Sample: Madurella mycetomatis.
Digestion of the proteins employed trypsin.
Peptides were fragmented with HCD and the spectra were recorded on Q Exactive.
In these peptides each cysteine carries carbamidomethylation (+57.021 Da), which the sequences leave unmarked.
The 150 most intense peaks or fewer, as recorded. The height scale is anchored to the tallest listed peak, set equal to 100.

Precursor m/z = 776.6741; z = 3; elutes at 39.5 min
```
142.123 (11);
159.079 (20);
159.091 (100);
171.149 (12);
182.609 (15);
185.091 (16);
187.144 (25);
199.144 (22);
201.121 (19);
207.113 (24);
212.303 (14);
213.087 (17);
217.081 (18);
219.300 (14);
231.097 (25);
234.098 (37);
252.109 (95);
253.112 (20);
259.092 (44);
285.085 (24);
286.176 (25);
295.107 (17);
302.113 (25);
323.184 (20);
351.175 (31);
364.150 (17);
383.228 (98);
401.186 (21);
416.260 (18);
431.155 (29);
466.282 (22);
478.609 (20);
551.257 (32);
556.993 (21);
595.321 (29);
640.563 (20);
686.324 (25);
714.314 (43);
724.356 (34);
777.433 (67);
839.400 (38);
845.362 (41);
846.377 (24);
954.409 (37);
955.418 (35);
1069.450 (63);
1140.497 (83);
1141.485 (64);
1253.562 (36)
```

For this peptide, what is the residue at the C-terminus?
Lysine (K)

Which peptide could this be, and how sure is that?
GGHVAEYMETLADDDEERYK
Chance of being right: 99%

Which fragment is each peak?
213.087 ET-H2O internal
231.097 ET internal
234.098 b3-H2O
252.109 b3
253.112 b3 isotope
259.092 EE internal
286.176 TLA internal
323.184 a4
351.175 b4
364.150 AEY internal
466.282 y3
551.257 b6
595.321 y4
686.324 a7
714.314 b7
724.356 y5
839.400 y6
845.362 b8
954.409 y7
955.418 y7 isotope
1069.450 y8
1140.497 y9
1253.562 y10

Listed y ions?
y3, y4, y5, y6, y7, y8, y9 and y10.

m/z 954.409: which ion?
The m/z 954.409 peak is y7, meaning the last 7 residues (DDEERYK), charge 1+.

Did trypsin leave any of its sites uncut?
The chain stayed uncut after R18, which makes 1.